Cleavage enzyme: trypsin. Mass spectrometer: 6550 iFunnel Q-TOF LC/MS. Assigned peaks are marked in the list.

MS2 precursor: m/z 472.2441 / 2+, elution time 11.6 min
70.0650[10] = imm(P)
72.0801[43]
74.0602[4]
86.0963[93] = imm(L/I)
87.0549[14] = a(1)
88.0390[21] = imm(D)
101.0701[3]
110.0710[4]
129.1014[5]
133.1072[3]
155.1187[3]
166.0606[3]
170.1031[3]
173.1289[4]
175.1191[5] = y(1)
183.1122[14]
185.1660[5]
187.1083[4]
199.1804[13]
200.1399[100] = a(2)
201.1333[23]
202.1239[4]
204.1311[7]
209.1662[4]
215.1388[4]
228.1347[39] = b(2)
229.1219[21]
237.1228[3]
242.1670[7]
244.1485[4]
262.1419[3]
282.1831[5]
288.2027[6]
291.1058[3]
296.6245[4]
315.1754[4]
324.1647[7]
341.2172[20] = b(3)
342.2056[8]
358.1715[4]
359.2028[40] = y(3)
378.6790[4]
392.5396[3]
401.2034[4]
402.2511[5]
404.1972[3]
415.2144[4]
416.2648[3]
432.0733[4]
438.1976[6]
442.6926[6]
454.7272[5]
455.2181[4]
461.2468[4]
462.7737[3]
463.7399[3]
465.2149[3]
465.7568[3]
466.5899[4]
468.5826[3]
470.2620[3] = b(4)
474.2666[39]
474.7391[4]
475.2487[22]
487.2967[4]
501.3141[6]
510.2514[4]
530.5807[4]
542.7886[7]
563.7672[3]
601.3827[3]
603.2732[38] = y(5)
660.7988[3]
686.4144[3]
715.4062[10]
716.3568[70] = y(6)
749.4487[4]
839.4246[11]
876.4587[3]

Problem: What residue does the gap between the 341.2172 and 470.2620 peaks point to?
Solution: That is a gap of 129.0448, so it matches glutamate (E) (residue mass 129.0426).

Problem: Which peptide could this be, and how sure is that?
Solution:
  NLLEDPSR [90%]

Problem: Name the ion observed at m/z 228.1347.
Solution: The peak at m/z 228.1347 comes from b(2), that is, the first 2 residues (NL), charge 1+.

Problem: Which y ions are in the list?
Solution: y1, y3, y5 and y6.

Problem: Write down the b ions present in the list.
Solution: b2, b3 and b4.

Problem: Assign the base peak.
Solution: m/z 200.1399: a(2), the first 2 residues (NL), charge 1+, minus CO.